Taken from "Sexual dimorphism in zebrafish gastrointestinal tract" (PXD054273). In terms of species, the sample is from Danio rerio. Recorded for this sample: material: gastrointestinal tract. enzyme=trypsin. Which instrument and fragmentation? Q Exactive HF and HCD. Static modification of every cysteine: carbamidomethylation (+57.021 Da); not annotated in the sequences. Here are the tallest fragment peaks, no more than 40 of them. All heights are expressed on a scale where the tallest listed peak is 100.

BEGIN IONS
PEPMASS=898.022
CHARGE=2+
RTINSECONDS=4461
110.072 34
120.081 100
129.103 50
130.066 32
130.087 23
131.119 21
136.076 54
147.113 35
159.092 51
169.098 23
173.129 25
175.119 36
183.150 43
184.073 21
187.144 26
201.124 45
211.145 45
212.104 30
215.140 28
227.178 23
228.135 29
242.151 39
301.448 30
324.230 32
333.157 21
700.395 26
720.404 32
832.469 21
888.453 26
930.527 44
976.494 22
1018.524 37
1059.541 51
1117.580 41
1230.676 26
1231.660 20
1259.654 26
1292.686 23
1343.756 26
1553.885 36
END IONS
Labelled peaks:
y1-H2O 129.103
y1-NH3 130.087
y1 147.113
W immonium 159.092
b2 242.151
PII internal 324.230
y13-NH3^2+ 720.404
y7 832.469
y9 1018.524
y10 1117.580
y11 1230.676
y12 1343.756
y14 1553.885
Best hit: IQPIILVADEGWTIVK
Confidence: 90%
PTMs: none
Chemical formula: C85H139N19O23
Calculated mass: 1794.0291 Da
Intensity explained: 33%
Neutral mass: 1794.029 Da
Residues whose order the peaks leave open: I1-Q2, P3-I4, A8-D9, E10-V15